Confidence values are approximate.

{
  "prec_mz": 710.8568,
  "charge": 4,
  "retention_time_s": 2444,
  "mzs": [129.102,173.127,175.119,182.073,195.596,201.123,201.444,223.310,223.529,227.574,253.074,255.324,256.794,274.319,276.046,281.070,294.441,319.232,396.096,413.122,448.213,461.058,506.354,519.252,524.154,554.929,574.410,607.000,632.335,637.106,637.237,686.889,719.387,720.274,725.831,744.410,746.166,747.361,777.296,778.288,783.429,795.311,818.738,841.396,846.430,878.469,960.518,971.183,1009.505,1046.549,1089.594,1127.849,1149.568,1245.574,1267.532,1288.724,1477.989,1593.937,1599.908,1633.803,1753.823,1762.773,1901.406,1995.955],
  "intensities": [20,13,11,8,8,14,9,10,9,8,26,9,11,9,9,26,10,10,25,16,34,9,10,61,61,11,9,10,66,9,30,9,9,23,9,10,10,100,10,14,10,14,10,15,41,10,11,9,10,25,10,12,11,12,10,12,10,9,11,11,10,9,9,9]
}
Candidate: C[+39.9949]HDQLTGLDSEKVSKISLVDLAGSER
Certainty: fair
Observed mass: 2839.398 Da
Identified fragments:
- 747.361: y7
- 632.335: y6
- 524.154: b4
- 519.252: y5
- 846.430: y8
- 448.213: y4
- 637.237: b5
- 281.070: b2
- 253.074: a2
- 396.096: b3
- 1046.549: y10
- 720.274: b6-18
- 841.396: b15(2+)
- 201.123: int. IS
- 778.288: b7-17
- 795.311: b7
- 173.127: int. IS-28
- 175.119: y1
- 777.296: b7-18

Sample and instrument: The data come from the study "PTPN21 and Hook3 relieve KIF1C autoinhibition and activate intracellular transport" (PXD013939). Species: Homo sapiens. Conditions of this sample: material: purified recombinant KIF1C-GFP; treatment: none (KIF1C alone); salt: 150 mM NaCl. Peptides were produced with trypsin as the protease. Tandem mass spectra were obtained on Orbitrap Fusion.